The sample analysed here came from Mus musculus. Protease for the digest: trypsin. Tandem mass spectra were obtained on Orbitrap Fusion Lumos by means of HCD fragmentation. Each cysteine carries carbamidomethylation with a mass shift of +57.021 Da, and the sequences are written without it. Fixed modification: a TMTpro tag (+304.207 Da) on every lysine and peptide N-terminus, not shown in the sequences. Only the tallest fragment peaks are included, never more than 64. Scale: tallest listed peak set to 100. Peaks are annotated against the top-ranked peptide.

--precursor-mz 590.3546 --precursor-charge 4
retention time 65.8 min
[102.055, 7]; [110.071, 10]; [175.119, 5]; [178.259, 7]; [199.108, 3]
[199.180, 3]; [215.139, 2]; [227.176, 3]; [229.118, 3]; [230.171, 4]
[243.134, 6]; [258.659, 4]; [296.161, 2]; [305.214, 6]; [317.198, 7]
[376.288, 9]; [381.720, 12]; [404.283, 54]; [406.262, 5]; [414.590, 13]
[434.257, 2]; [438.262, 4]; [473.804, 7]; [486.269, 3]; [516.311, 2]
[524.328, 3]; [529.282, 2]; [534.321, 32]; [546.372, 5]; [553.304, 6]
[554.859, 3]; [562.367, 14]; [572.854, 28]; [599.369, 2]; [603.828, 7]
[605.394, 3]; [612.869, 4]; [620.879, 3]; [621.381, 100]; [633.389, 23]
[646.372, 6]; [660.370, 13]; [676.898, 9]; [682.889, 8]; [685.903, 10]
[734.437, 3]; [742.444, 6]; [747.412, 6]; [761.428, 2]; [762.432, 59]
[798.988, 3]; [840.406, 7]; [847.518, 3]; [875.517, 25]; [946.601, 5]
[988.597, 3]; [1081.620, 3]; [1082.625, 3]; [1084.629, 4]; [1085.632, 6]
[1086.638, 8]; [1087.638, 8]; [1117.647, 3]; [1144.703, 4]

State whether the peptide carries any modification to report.
No, none.

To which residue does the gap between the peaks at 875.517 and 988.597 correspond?
The residue mass of leucine or isoleucine (L/I) is 113.084, which matches the gap of 113.080.

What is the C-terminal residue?
R = arginine.

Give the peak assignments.
- y1 +R, 175.119
- y5, 946.601
- y5++, 473.804
- y6++ +T, 524.328
- y7 +P, 1144.703
- y7++, 572.854
- y8++ +P, 621.381
- y8+++, 414.590
- y9++ +E, 685.903
- y10++ +L, 742.444
- y11++ +L, 798.988
- b1 +T, 406.262
- b2 +Q, 534.321
- b3 +V, 633.389
- b4 +E, 762.432
- b5 +L, 875.517
- b6 +L, 988.597
- b7 +E, 1117.647
- y8-NH3++, 612.869
- y9-H2O++, 676.898
- b2-H2O, 516.311
- a3, 605.394
- a4, 734.437
- a5, 847.518
- int(PT), 199.108
- int(LL-CO), 199.180
- int(EL-CO), 215.139
- int(LL), 227.176
- int(VE), 229.118
- int(EL), 243.134
- int(PPT), 296.161
- imm. E, 102.055
- cleaved tag, 305.214

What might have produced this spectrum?
TQVELLEPPTPELKR
Estimated probability: 0.99

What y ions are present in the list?
y1, y5, y6, y7, y8, y9, y10 and y11.